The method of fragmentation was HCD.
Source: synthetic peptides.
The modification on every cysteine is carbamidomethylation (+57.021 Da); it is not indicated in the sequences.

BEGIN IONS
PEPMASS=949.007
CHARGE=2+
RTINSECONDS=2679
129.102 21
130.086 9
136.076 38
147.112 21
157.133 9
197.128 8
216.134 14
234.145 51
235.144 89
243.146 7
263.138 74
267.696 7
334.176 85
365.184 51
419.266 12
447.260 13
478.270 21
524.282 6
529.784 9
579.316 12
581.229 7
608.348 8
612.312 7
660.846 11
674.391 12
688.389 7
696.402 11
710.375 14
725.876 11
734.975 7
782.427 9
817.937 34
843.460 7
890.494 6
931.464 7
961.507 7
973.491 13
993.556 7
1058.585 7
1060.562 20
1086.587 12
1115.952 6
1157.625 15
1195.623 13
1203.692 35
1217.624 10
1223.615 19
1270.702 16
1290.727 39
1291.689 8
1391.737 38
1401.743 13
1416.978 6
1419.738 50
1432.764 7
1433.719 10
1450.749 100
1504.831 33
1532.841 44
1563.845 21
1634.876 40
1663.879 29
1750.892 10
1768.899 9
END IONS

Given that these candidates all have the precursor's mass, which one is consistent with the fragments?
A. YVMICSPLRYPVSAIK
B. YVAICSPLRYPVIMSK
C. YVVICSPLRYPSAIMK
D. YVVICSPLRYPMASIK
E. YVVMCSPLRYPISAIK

YVAICSPLRYPVIMSK, choice B. Matched b and y fragment ions: 5 for A, 26 for B, 5 for C, 5 for D and 5 for E.

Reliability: secure
Peaks accounted for:
mz,ion
1450.749,y12
235.144,a2
334.176,b3
263.138,b2
234.145,y2
365.184,y3
1419.738,b12
1532.841,b13
1634.876,y14
1290.727,y11
136.076,imm(Y)
1203.692,y10
817.937,y14 2+
1504.831,a13
1663.879,b14
1563.845,y13
478.270,y4
147.112,y1
129.102,y1-H2O
1060.562,b9
1223.615,b10
710.375,b12 2+
216.134,y2-H2O
1195.623,a10
447.260,b4
1401.743,b12-H2O
419.266,a4
674.391,y6
725.876,y12 2+
660.846,b11 2+
1750.892,b15
1433.719,y12-NH3
130.086,y1-NH3
782.427,y13 2+
197.128,internal-PV
993.556,y8
612.312,b10 2+
1432.764,y12-H2O